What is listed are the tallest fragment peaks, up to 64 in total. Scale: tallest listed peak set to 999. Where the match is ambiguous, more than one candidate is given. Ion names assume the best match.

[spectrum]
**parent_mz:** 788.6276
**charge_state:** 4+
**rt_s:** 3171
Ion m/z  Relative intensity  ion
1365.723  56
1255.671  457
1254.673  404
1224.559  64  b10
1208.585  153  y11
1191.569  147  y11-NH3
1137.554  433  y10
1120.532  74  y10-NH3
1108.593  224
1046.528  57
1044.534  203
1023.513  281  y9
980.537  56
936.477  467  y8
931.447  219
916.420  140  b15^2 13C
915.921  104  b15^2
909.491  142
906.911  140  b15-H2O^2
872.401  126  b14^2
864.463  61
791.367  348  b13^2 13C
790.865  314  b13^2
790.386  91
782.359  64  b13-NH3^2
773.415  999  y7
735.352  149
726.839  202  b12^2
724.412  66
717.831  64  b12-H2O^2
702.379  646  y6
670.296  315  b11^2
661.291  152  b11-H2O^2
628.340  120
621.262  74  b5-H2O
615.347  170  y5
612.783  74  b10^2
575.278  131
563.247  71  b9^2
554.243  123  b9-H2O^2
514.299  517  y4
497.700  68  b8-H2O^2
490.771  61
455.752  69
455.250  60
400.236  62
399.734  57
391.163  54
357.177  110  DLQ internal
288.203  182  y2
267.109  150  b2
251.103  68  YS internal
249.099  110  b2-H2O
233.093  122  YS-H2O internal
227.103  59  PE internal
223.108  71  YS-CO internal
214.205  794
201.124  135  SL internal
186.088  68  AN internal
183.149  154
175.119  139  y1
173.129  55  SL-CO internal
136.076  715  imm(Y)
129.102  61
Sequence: EHEKDPEM[Oxidation]LVDLQYSLANSYASTPELR
ID confidence: secure, 99%
Close rivals: n/a
Modifications: oxidation on M8
Backbone bonds with an ion: 18 of 26
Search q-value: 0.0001
Probable co-eluting peptide: VGRPSNIGQAQPIIDQLAEEAR, charge 3, m/z 788.09; its peaks: 575.278 -> y5 | 724.412 -> b7 | 909.491 -> b9 | 931.447 -> y8 | 1044.534 -> y9 | 1108.593 -> b11 | 1254.673 -> y11

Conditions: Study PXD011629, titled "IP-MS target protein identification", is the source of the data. Experimental condition: material: SDS-PAGE gel band of immunoprecipitate; treatment: immunoprecipitation with monoclonal antibody; extract: antibody pull-down, in-gel digest. For digestion, trypsin was used. Peptide fragmentation: HCD.